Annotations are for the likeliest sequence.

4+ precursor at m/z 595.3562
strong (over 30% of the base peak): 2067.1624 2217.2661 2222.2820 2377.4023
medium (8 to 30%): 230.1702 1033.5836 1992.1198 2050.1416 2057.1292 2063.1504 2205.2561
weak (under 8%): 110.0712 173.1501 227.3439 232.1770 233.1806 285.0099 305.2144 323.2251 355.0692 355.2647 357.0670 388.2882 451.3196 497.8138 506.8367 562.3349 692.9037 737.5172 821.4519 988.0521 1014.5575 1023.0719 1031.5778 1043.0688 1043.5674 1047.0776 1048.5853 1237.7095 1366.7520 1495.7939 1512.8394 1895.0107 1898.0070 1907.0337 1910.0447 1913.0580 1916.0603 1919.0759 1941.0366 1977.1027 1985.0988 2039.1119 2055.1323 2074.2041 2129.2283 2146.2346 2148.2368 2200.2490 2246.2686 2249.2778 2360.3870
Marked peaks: 451.3196: y1 +K(+304.21), 506.8367: y3++ +EK(+304.21), 692.9037: y6++ +ENE, 821.4519: y8++ +QE, 737.5172: b1 +(+304.21)-K(+304.21), 497.8138: b3++ +QE, 562.3349: b4++ +E, 1237.7095: b5 +N, 1366.7520: b6 +E, 1495.7939: b7 +E, 305.2144: tag ion
ID: (+304.21)-K(+304.21)QEENEEK(+304.21)K(+304.21), probability 0.90
Formula: C79[13C]28H180N18[15N]8O32
Precursor mass error: -0.1 ppm
Bonds covered: 7 of 8
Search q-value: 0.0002
Protein: RCG62304 (rCG_62304, A6HC03)
Location: 206-214
Observed mass: 2377.396 Da

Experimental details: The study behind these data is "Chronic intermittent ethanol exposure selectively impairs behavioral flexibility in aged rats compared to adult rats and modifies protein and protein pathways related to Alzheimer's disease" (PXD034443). Origin (species): Rattus norvegicus. Sample conditions: material: hippocampus; time: young adult (8 weeks old at start); tmt mix: ethanol gavage and water gavage rats; fraction: 3. Proteins were subjected to digestion with trypsin. Note that the instrument was Q Exactive HF.